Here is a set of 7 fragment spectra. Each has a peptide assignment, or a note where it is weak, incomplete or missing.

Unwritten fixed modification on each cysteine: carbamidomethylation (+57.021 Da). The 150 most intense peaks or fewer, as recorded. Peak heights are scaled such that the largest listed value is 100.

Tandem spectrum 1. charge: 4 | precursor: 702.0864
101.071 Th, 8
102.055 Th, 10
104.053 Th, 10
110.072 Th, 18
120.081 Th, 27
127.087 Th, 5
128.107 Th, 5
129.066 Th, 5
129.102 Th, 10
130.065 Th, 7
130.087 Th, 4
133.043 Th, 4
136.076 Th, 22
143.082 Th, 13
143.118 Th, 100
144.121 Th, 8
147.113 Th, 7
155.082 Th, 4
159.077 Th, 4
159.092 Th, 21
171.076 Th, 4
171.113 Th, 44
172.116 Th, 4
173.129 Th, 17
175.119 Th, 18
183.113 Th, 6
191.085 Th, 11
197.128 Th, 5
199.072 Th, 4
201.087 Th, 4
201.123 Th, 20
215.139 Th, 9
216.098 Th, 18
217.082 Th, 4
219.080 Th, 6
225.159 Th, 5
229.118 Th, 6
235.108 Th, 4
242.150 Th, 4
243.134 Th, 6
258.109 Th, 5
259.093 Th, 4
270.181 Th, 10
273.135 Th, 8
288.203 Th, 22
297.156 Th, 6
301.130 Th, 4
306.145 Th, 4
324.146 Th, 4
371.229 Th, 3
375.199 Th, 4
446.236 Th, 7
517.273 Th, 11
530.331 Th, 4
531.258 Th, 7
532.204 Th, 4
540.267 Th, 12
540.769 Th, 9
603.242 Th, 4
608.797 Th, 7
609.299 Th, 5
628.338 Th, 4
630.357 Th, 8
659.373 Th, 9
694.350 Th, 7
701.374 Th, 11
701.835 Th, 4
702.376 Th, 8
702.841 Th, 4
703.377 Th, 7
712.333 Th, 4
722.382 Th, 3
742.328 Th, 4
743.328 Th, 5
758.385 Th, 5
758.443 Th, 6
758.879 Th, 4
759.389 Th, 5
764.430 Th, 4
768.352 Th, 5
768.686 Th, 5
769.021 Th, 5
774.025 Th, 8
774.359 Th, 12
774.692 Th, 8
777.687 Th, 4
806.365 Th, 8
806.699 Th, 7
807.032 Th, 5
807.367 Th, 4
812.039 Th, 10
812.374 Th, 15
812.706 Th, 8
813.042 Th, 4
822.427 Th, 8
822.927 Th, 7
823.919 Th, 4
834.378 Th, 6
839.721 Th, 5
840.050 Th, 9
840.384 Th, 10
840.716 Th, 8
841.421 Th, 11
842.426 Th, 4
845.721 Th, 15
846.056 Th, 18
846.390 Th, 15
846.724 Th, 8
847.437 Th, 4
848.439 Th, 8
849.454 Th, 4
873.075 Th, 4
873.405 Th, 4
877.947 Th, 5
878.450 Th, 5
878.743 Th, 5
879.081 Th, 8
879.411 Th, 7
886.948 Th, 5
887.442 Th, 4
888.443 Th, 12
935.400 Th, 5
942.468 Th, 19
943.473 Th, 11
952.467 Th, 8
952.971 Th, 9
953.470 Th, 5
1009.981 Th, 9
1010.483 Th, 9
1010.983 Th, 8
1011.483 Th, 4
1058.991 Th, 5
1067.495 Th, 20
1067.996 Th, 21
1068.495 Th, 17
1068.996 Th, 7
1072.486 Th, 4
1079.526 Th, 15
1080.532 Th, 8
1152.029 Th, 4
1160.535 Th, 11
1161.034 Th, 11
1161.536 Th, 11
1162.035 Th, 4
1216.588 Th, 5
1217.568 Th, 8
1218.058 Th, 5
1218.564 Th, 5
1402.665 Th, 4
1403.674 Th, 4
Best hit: GIVTNWDDMEKIWHHTFYNELR selected as M+1
Confidence in the match: 90%
Lower-ranked matches: none close
PTMs: none
Matched intensity: 70%
Measured neutral mass: 2804.316 Da (M+1 peak)
Labelled peaks: immonium E at 102.055; immonium M at 104.053; immonium H at 110.072; immonium F at 120.081; immonium Y at 136.076; a2 at 143.118; a2 13C at 144.121; immonium W at 159.092; b2 at 171.113; b2 13C at 172.116; int. VT-CO at 173.129; y1 at 175.119; int. VT-H2O at 183.113; int. VT at 201.123; int. EL-CO at 215.139; int. TN at 216.098; int. EL at 243.134; b3 at 270.181; int. NW-CO at 273.135; y2 at 288.203; int. NW at 301.130; int. WH at 324.146; b4 at 371.229; y8-H2O^2 at 531.258; y8^2 at 540.267; y8^2 13C at 540.769; y9^2 at 608.797; y9^2 13C at 609.299; y5 at 694.350; precursor^4 at 701.835; y11^2 at 758.385; y17^3 at 774.025; y17^3 13C at 774.359; y17^3 13C2 at 774.692; y18^3 at 812.039; y18^3 13C at 812.374; y18^3 13C2 at 812.706; y18^3 13C3 at 813.042; y12^2 at 822.427; y12^2 13C at 822.927; b20^3 at 839.721; b20^3 13C at 840.050; b20^3 13C2 at 840.384; b20^3 13C3 at 840.716; y6 at 841.421; y6 13C at 842.426; y19^3 at 845.721; y19^3 13C at 846.056; y19^3 13C2 at 846.390; y19^3 13C3 at 846.724; y13-H2O^2 at 877.947; y13-H2O^2 13C at 878.450; y20^3 at 878.743; y20^3 13C at 879.081; y20^3 13C2 at 879.411; y13^2 at 886.948; y13^2 13C at 887.442; y7 at 942.468; y7 13C at 943.473; y14^2 at 952.467; y14^2 13C at 952.971; y14^2 13C2 at 953.470; y15^2 at 1009.981; y15^2 13C at 1010.483; y15^2 13C2 at 1010.983; y15^2 13C3 at 1011.483; y16^2 at 1067.495; y16^2 13C at 1067.996; y16^2 13C2 at 1068.495; y16^2 13C3 at 1068.996; y8 at 1079.526; y8 13C at 1080.532; y17-NH3^2 at 1152.029; y17^2 at 1160.535; y17^2 13C at 1161.034; y17^2 13C2 at 1161.536; y17^2 13C3 at 1162.035; y9 at 1216.588; b12 at 1402.665; b12 13C at 1403.674

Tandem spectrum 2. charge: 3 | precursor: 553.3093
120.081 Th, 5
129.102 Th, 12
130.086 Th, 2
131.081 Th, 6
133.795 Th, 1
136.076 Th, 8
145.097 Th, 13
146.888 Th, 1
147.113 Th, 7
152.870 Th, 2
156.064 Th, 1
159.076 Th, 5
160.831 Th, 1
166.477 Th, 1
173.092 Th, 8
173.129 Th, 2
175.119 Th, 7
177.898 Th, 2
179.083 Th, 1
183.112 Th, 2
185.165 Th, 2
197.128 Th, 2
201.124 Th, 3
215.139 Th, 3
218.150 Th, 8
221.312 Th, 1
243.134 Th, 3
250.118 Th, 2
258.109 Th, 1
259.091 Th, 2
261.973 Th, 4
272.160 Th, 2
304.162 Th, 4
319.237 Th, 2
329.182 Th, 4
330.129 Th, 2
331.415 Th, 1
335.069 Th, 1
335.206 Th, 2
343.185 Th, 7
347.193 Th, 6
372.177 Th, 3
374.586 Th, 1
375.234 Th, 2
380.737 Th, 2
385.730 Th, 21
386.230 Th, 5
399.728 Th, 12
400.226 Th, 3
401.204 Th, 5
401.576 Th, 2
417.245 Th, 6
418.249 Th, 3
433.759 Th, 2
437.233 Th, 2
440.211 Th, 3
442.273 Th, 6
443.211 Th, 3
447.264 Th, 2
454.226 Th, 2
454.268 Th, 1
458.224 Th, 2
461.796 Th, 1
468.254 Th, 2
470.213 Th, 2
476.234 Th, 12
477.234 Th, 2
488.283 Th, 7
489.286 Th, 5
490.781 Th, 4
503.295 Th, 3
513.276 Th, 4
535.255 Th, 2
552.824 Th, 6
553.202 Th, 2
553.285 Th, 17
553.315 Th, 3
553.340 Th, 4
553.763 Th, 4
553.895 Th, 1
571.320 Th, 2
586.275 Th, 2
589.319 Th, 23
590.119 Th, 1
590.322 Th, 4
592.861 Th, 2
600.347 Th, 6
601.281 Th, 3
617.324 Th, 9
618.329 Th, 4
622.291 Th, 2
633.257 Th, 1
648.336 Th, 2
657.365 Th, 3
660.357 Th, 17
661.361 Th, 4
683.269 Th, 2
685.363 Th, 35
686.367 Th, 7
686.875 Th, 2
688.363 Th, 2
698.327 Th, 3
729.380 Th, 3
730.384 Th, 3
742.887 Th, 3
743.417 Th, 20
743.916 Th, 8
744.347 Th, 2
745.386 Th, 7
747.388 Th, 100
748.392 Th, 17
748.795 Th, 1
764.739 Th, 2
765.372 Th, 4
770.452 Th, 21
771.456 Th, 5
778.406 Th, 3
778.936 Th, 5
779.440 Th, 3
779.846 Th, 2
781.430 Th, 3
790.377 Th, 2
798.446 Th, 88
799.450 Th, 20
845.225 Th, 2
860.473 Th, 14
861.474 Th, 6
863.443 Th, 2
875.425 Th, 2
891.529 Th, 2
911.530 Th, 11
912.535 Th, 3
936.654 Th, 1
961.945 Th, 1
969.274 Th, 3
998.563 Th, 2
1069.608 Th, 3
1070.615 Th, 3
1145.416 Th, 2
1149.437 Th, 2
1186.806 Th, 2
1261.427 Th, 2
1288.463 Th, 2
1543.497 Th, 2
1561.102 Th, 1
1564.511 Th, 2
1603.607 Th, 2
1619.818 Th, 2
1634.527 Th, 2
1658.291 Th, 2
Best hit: TAIRENLISALEEAK
Confidence in the match: 99%
Lower-ranked matches: none close
PTMs: none
Matched intensity: 68%
Species: Homo sapiens
Measured neutral mass: 1656.906 Da
Labelled peaks: y1-H2O at 129.102; y1-NH3 at 130.086; int. SA-CO at 131.081; a2 at 145.097; y1 at 147.113; int. SA at 159.076; b2 at 173.092; y2-NH3 at 201.124; int. LE-CO at 215.139; y2 at 218.150; int. LE at 243.134; int. EE at 259.091; int. ISA at 272.160; y3-H2O at 329.182; int. EEA at 330.129; b6^2 at 343.185; y3 at 347.193; int. LEE at 372.177; b7^2 at 399.728; b7^2 13C at 400.226; int. SALE at 401.204; b4 at 442.273; int. ALEE at 443.211; b8-H2O^2 at 447.264; y4-H2O at 458.224; y4 at 476.234; y4 13C at 477.234; b9-H2O^2 at 490.781; int. IREN at 513.276; b5 at 571.320; y5 at 589.319; y5 13C at 590.322; a6 at 657.365; y6 at 660.357; y6 13C at 661.361; b6 at 685.363; b6 13C at 686.367; y7-H2O at 729.380; y13^2 at 743.417; y13^2 13C at 743.916; y7 at 747.388; y7 13C at 748.392; a7 at 770.452; a7 13C at 771.456; y14^2 at 778.936; y14^2 13C at 779.440; b7 at 798.446; b7 13C at 799.450; y8 at 860.473; y8 13C at 861.474; b8 at 911.530; b8 13C at 912.535; b9 at 998.563; b10 at 1069.608; b10 13C at 1070.615

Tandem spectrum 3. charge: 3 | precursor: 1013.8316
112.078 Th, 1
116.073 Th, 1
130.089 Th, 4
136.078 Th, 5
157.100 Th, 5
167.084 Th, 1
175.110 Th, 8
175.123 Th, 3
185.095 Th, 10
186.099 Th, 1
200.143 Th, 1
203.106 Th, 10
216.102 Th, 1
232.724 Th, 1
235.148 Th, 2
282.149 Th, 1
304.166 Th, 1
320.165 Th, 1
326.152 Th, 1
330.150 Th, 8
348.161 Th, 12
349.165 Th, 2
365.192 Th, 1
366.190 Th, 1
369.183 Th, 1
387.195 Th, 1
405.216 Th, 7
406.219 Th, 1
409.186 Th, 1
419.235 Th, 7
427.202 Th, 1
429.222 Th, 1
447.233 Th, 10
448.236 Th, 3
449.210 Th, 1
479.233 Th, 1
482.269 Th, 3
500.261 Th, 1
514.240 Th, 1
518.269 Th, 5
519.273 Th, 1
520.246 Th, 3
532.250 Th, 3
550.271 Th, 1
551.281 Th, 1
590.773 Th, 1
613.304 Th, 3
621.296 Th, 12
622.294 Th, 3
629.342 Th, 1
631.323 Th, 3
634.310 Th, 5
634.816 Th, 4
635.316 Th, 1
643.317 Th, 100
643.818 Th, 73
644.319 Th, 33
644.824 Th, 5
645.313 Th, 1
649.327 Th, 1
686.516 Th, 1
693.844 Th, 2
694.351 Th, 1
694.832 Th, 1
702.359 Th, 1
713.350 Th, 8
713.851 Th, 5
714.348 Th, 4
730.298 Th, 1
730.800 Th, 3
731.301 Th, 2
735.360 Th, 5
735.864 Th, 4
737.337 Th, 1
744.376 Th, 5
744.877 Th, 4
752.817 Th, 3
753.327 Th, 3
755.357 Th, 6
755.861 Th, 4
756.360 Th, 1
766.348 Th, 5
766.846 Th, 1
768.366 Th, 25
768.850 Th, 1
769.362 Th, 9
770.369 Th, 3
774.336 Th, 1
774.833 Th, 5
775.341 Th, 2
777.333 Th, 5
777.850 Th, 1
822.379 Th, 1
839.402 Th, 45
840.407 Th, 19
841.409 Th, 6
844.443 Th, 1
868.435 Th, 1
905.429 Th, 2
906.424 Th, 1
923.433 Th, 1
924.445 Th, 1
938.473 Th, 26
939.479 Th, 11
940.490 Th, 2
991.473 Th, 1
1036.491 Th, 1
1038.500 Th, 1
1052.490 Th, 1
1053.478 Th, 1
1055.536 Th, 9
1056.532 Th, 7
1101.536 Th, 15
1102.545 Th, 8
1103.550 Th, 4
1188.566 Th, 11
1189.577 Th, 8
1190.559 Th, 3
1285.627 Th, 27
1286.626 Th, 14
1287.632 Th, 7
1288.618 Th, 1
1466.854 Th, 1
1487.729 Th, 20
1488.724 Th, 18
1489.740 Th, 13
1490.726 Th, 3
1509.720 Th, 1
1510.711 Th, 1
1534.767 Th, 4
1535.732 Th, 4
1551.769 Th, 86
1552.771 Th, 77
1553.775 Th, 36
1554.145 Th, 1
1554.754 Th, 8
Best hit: QGRVEILANDQGNRTTPSYVAFTDTER selected as M+1
Confidence in the match: 45%
Lower-ranked matches: Q[Deamidated]GRVEILANDQGNRTTPSYVAFTDTER, 15%; QGRVEILANDQGNR[Deamidated]TTPSYVAFTDTER, 15%; QGRVEILANDQ[Deamidated]GNRTTPSYVAFTDTER, 5%
Measured neutral mass: 3038.473 Da (M+1 peak)
Labelled peaks (top candidate): immonium Y at 136.078; int. PS-CO at 157.100; int. PS-H2O at 167.084; int. TT-CO at 175.110; y1 at 175.123; int. PS at 185.095; int. PS 13C at 186.099; int. TT at 203.106; y2 at 304.166; int. AFT at 320.165; int. PSY-H2O at 330.150; int. PSY at 348.161; int. PSY 13C at 349.165; int. TTPS at 387.195; y3 at 405.216; y3 13C at 406.219; int. VAFT at 419.235; int. PSYV at 447.233; int. PSYV 13C at 448.236; int. TPSY at 449.210; int. PSYVA at 518.269; int. PSYVA 13C at 519.273; y4 at 520.246; y9^2 at 551.281; y5 at 621.296; y5 13C at 622.294; y11-H2O^2 at 634.310; y11-H2O^2 13C at 634.816; y11-H2O^2 13C2 at 635.316; y11^2 at 643.317; y11^2 13C at 643.818; y11^2 13C2 at 644.319; y11^2 13C3 at 644.824; y12^2 at 693.844; y12^2 13C at 694.351; y13-H2O^2 at 735.360; y13-H2O^2 13C at 735.864; y13^2 at 744.376; y13^2 13C at 744.877; y6 at 768.366; y7-NH3 at 822.379; y7 at 839.402; y7 13C at 840.407; y7 13C2 at 841.409; y8 at 938.473; y8 13C at 939.479; y8 13C2 at 940.490; y9 at 1101.536; y9 13C at 1102.545; y9 13C2 at 1103.550; y10 at 1188.566; y10 13C at 1189.577; y11 at 1285.627; y11 13C at 1286.626; y11 13C2 at 1287.632; y13 at 1487.729; y13 13C at 1488.724

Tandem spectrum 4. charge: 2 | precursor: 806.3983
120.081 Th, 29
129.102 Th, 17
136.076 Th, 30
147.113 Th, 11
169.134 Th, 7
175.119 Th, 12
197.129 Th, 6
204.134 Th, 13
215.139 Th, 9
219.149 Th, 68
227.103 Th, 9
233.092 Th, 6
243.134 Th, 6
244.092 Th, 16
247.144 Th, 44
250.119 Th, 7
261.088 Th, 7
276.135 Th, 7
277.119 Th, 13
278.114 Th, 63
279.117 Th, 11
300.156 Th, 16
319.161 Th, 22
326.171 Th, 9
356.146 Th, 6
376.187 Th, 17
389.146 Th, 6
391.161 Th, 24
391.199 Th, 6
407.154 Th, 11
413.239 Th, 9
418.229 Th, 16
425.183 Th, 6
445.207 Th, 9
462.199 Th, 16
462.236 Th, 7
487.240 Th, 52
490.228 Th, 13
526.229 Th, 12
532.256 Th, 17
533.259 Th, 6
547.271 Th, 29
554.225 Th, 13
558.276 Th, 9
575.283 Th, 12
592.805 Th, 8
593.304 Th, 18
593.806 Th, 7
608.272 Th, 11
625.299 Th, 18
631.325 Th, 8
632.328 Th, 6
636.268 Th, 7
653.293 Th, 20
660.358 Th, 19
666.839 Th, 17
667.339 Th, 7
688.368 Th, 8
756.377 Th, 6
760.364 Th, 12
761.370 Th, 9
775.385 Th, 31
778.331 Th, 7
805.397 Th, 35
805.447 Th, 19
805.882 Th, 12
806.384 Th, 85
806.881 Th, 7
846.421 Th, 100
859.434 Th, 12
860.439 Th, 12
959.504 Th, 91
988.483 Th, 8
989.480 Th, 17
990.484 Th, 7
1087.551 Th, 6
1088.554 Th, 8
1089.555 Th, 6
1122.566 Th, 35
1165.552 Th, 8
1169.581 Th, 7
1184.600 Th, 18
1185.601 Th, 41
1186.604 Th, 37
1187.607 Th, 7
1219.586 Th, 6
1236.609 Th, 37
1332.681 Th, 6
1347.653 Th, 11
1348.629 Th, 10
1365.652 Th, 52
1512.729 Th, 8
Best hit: VFENYIADIEVDGK
Confidence in the match: 99%
Lower-ranked matches: none close
PTMs: none
Matched intensity: 58%
Species: Homo sapiens
Measured neutral mass: 1610.782 Da
Labelled peaks: immonium F at 120.081; y1-H2O at 129.102; immonium Y at 136.076; y1 at 147.113; y2 at 204.134; int. IE-CO at 215.139; a2 at 219.149; int. IE at 243.134; int. EN at 244.092; b2 at 247.144; int. NY-CO at 250.119; int. FE at 277.119; int. NY at 278.114; int. NY 13C at 279.117; int. IAD at 300.156; y3 at 319.161; b3 at 376.187; int. ENY-H2O at 389.146; int. FEN at 391.161; int. NYI at 391.199; int. ENY at 407.154; int. IADI at 413.239; y4 at 418.229; a4 at 462.236; b4 at 490.228; y5 at 547.271; int. FENY at 554.225; a5 at 625.299; b5-NH3 at 636.268; b5 at 653.293; y6 at 660.358; y7 at 775.385; y8 at 846.421; y9 at 959.504; y10 at 1122.566; y11-NH3 at 1219.586; y11 at 1236.609; y12-H2O at 1347.653; y12-NH3 at 1348.629; y12 at 1365.652; y13 at 1512.729

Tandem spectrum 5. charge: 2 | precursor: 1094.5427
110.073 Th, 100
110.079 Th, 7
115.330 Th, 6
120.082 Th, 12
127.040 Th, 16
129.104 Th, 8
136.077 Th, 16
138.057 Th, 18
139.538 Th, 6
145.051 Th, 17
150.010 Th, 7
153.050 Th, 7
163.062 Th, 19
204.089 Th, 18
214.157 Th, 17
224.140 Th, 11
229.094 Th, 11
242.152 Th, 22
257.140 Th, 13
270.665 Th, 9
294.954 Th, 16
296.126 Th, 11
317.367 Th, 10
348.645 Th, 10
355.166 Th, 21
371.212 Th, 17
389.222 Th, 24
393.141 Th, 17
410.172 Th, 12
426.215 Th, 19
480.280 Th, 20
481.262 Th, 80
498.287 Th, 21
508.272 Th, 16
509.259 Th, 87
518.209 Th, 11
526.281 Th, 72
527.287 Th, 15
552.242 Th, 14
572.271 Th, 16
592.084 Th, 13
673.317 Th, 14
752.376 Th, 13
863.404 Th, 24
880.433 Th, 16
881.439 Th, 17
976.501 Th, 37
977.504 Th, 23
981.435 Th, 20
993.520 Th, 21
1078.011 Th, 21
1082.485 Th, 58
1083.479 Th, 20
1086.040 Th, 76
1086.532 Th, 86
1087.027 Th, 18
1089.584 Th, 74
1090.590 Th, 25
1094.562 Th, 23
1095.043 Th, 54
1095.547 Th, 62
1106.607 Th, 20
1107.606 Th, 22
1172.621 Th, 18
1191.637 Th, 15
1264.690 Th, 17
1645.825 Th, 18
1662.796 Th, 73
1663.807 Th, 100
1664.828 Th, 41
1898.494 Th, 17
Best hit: QLFHPEQLITGKEDAANNY
Confidence in the match: 80%
Lower-ranked matches: QIFHPEQLITGKEDAANNY, 20%
Measured neutral mass: 2187.071 Da
Labelled peaks (top candidate): immonium H at 110.073; immonium F at 120.082; immonium Y at 136.077; a2 at 214.157; b2-H2O at 224.140; int. NN at 229.094; b2 at 242.152; y2 at 296.126; int. PEQ at 355.166; b3-H2O at 371.212; b3 at 389.222; y3-NH3 at 393.141; y3 at 410.172; a4 at 498.287; b4-H2O at 508.272; b4-NH3 at 509.259; b4 at 526.281; b4 13C at 527.287; y5 at 552.242; b6 at 752.376; b7-NH3 at 863.404; b7 at 880.433; b16-NH3^2 at 881.439; b8-NH3 at 976.501; b8-NH3 13C at 977.504; y9 at 981.435; b8 at 993.520; y10 at 1082.485; y10 13C at 1083.479; precursor-NH3^2 at 1086.040; precursor-NH3^2 13C at 1086.532; precursor-NH3^2 13C2 at 1087.027; b9-NH3 at 1089.584; b9-NH3 13C at 1090.590; b9 at 1106.607; b9 13C at 1107.606; b11 at 1264.690; y15 at 1662.796; y15 13C at 1663.807

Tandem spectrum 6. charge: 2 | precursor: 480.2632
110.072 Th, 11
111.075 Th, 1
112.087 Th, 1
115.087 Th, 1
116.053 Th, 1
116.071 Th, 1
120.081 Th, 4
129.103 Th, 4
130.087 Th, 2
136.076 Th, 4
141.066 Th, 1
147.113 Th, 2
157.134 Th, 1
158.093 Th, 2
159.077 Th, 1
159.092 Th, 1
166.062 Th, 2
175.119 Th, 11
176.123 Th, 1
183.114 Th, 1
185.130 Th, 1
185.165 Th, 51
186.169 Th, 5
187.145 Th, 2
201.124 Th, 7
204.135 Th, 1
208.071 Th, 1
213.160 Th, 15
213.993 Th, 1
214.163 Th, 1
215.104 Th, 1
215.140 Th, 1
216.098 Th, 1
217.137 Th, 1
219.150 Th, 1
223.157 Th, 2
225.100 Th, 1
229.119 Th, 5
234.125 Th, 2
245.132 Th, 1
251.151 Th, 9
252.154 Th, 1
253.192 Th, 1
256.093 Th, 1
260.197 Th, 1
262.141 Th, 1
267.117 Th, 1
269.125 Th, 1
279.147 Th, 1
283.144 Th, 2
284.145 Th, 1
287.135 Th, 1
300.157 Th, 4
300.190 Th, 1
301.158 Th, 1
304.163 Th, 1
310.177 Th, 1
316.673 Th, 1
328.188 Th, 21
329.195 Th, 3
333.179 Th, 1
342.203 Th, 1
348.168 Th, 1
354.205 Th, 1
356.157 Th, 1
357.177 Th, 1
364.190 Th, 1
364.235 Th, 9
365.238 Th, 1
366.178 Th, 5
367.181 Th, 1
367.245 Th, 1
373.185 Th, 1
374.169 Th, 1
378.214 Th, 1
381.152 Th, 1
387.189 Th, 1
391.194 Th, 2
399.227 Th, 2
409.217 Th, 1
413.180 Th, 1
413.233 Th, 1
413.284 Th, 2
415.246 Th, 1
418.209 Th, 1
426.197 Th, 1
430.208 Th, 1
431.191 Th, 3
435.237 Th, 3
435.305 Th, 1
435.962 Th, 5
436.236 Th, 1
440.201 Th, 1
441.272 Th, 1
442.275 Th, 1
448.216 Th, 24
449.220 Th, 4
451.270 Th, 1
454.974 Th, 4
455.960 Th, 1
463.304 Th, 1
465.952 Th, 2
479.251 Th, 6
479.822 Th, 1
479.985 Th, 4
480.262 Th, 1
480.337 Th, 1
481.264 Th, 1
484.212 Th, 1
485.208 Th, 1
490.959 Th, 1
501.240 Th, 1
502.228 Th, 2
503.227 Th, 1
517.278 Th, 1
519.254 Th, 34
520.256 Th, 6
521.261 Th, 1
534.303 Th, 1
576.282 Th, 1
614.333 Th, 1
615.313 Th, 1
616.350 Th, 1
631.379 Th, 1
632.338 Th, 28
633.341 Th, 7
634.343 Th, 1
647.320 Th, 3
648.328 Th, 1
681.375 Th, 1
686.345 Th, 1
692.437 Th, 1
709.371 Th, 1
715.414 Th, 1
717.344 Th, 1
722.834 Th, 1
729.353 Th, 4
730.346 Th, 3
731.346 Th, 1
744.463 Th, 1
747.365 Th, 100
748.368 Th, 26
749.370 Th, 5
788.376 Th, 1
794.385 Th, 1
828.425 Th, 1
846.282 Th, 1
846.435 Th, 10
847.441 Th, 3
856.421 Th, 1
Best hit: LVDLAGSER
Confidence in the match: 99%
Lower-ranked matches: none close
PTMs: none
Matched intensity: 76%
Measured neutral mass: 958.512 Da
Labelled peaks: immonium R-NH3 at 112.087; int. LA-CO at 157.134; y1-NH3 at 158.093; y1 at 175.119; y1 13C at 176.123; int. LA at 185.130; a2 at 185.165; a2 13C at 186.169; int. DL-CO at 201.124; b2 at 213.160; b2 13C at 214.163; int. VD at 215.104; y4-NH3^2 at 216.098; int. DL at 229.119; y2-NH3 at 287.135; int. DLA at 300.157; a3 at 300.190; int. DLA 13C at 301.158; y2 at 304.163; b3-H2O at 310.177; y6^2 at 316.673; b3 at 328.188; b3 13C at 329.195; int. DLAG at 357.177; y3-H2O at 373.185; y3-NH3 at 374.169; y3 at 391.194; int. VDLA at 399.227; y4-H2O at 430.208; y4-NH3 at 431.191; b4 at 441.272; y4 at 448.216; y4 13C at 449.220; precursor^2 at 480.262; y5-H2O at 501.240; y5-NH3 at 502.228; y5-NH3 13C at 503.227; y5 at 519.254; y5 13C at 520.256; y5 13C2 at 521.261; y6-H2O at 614.333; y6-NH3 at 615.313; y6 at 632.338; y6 13C at 633.341; y6 13C2 at 634.343; y7-H2O at 729.353; y7-NH3 at 730.346; y7-NH3 13C at 731.346; y7 at 747.365; y7 13C at 748.368; y7 13C2 at 749.370; y8-H2O at 828.425; y8 at 846.435; y8 13C at 847.441

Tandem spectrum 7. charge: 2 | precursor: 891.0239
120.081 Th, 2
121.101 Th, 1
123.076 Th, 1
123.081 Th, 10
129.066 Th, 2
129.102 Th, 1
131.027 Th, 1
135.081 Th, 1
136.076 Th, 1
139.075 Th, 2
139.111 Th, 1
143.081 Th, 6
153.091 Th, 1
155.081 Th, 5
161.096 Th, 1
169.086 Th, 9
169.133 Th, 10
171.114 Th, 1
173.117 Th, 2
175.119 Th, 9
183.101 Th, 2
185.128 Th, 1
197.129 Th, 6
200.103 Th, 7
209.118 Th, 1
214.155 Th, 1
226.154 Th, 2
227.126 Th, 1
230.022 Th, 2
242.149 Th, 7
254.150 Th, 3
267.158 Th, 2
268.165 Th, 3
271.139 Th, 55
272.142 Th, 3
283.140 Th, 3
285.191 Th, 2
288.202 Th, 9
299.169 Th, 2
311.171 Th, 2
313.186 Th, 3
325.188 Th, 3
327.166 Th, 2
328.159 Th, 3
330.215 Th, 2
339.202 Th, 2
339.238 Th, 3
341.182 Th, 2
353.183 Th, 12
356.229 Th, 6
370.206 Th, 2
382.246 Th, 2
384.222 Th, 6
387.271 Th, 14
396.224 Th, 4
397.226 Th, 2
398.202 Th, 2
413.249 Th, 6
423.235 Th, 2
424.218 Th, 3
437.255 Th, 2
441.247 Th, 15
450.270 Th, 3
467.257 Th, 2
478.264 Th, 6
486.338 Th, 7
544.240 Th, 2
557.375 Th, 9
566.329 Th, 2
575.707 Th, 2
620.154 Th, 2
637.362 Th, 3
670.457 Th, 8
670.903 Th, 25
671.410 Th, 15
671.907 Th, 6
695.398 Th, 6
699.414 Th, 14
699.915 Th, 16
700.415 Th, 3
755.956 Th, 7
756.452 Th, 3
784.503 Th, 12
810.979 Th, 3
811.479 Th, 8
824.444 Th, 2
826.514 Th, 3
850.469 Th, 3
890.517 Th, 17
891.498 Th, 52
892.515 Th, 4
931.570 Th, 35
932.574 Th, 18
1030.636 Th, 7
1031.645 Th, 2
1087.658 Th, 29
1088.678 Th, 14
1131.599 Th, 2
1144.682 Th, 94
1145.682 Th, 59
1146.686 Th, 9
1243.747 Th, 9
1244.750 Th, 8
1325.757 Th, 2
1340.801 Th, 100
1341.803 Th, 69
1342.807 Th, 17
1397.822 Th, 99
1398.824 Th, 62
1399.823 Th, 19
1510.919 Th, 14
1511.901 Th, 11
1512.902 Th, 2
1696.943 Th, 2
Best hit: AAQLGPVGGVFNLAVVLR
Confidence in the match: 99%
Lower-ranked matches: none close
PTMs: none
Matched intensity: 81%
Species: Homo sapiens
Measured neutral mass: 1780.033 Da
Labelled peaks: immonium F at 120.081; b2 at 143.081; int. GP at 155.081; int. PV-CO at 169.133; int. LG at 171.114; y1 at 175.119; int. LA at 185.128; int. PV at 197.129; int. AQ at 200.103; int. QL-CO at 214.155; int. QL at 242.149; int. GPV at 254.150; int. LGP at 268.165; b3 at 271.139; b3 13C at 272.142; y2 at 288.202; int. QLG at 299.169; int. GPVG at 311.171; int. AQL at 313.186; a4 at 356.229; int. AQLG at 370.206; b4 at 384.222; y3 at 387.271; int. QLGP at 396.224; a5 at 413.249; b5-H2O at 423.235; b5-NH3 at 424.218; b5 at 441.247; y4 at 486.338; y5 at 557.375; b7 at 637.362; y6 at 670.457; y13^2 at 670.903; y13^2 13C at 671.410; y13^2 13C2 at 671.907; y14^2 at 699.414; y14^2 13C at 699.915; y14^2 13C2 at 700.415; y15^2 at 755.956; y15^2 13C at 756.452; y7 at 784.503; y16-NH3^2 at 811.479; b10 at 850.469; y8 at 931.570; y8 13C at 932.574; y9 at 1030.636; y9 13C at 1031.645; y10 at 1087.658; y11 at 1144.682; y11 13C at 1145.682; y11 13C2 at 1146.686; y12 at 1243.747; y12 13C at 1244.750; y13 at 1340.801; y13 13C at 1341.803; y13 13C2 at 1342.807; y14 at 1397.822; y14 13C at 1398.824; y14 13C2 at 1399.823; y15 at 1510.919

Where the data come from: The sample material stems from Homo sapiens. Fragmented using HCD.